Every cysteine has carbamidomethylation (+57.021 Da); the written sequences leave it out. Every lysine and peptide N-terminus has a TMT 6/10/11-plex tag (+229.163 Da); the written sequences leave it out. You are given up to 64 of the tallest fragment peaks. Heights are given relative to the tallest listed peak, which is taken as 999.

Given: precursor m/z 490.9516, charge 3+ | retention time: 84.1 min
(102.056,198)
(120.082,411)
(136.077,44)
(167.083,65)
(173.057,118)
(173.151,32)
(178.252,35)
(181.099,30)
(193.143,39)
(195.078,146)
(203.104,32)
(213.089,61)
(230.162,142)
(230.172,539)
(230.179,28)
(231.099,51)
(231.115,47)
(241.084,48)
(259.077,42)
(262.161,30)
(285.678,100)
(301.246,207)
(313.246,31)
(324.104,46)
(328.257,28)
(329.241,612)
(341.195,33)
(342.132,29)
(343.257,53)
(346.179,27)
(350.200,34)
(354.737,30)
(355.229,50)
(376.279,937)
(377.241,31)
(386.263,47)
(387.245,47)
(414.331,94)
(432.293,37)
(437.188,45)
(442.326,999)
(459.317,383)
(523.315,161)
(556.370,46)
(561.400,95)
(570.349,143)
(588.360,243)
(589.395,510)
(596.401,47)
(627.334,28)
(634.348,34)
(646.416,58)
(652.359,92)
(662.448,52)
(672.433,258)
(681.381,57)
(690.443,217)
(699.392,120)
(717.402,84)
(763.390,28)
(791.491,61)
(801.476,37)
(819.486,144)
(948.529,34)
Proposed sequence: VIFTEEM[Oxidation]K
Confidence in the match: high
Could also be: none close
Modifications: oxidation on M7
Elemental formula: C61[13C]8H113N11[15N]2O19S
Theoretical neutral mass: 1469.8205 Da
Error: +8.4 ppm
Backbone bonds with an ion: 7 of 7
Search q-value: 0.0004
From protein: CoA-substrate-specific enzyme activase (Dhaf_2933, B8FYN3)
Taxon: Desulfitobacterium hafniense
Order not shown by the fragments: none
Peak assignments:
102.056: imm(E)
120.082: imm(F)
203.104: internal TE-CO
213.089: internal TE-H2O
230.162: y2-CH4SO^2
230.172: cleaved tag
231.099: internal TE
262.161: y2^2
301.246: a1
329.241: b1
376.279: y1
414.331: a2
442.326: b2
459.317: y2-CH4SO
523.315: y2
561.400: a3
588.360: y3-CH4SO
589.395: b3
634.348: y3-H2O
652.359: y3
662.448: a4
672.433: b4-H2O
690.443: b4
717.402: y4-CH4SO
763.390: y4-H2O
791.491: a5
801.476: b5-H2O
819.486: b5
948.529: b6

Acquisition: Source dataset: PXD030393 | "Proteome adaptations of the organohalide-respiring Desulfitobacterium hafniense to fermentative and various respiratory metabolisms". Sample organism: Desulfitobacterium hafniense DCB-2. Experimental condition: strain: DCB-2; material: cells; extract: OFF-Gel peptide fraction; fraction: 02. Enzyme: trypsin. The measurements used Orbitrap Fusion Lumos as the mass spectrometer and HCD for fragmentation.